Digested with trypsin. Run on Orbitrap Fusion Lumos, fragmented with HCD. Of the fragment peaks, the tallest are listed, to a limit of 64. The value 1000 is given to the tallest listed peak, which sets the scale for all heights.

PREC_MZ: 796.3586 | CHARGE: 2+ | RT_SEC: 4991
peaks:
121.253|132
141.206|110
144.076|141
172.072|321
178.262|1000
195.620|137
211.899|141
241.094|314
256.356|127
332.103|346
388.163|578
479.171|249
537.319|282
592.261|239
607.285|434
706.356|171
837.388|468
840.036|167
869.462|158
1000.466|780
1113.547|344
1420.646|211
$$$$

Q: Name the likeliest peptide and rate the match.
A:
1. (carb)-QC(cam)FLYMVC(cam)QTAK (confidence 90%)

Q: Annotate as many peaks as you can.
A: 1000.466 = y8; 388.163 = int VC(cam)Q; 837.388 = y7; 607.285 = y5; 332.103 = b2; 1113.547 = y9; 172.072 = b1; 479.171 = b3; 592.261 = b4; 1420.646 = y11; 706.356 = y6; 144.076 = a1